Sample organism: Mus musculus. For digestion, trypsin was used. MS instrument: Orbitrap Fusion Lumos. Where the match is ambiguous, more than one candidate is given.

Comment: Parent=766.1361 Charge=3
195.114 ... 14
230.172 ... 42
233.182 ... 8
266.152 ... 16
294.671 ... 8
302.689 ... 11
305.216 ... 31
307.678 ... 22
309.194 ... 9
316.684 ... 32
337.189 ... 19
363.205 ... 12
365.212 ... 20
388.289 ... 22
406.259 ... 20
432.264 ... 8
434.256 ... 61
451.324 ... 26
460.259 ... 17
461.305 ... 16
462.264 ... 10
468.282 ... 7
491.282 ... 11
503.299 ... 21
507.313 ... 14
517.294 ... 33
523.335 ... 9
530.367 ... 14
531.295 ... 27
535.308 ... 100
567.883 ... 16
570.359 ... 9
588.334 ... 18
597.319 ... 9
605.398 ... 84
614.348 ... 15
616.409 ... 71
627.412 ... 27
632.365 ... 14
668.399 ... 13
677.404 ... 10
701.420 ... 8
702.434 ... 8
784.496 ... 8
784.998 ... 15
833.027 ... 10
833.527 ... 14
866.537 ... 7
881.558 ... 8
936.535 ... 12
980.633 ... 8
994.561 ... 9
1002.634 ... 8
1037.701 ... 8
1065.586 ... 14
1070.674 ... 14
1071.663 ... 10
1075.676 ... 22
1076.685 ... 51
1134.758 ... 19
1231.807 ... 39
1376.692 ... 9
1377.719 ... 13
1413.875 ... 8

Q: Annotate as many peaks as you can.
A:
  535.31 b2
  605.40 y3
  616.41 y6^2
  434.26 b1
  1231.81 y6
  517.29 b2-H2O
  305.22 whole tag
  531.30 PPPPAA internal
  451.32 y1
  406.26 a1
  1134.76 y5
  337.19 PPAA internal
  460.26 PPPPA internal
  567.88 y5^2
  266.15 PPA internal
  785.00 y10^2 iso1
  614.35 b3-H2O
  195.11 PP internal
  632.37 b3
  833.53 y11^2 iso1
  530.37 PK[TMTpro] internal
  1065.59 b8
  507.31 a2
  363.21 PPPA internal
  833.03 y11^2
  994.56 b7
  881.56 y12^2
  784.50 y10^2
  1037.70 y4

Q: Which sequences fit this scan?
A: [TMTpro]-ETPPPPAAPPK[TMTpro]PGK[TMTpro]
Estimated probability: 0.99

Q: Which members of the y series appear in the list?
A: y1, y3, y4, y5, y6, y10, y11 and y12.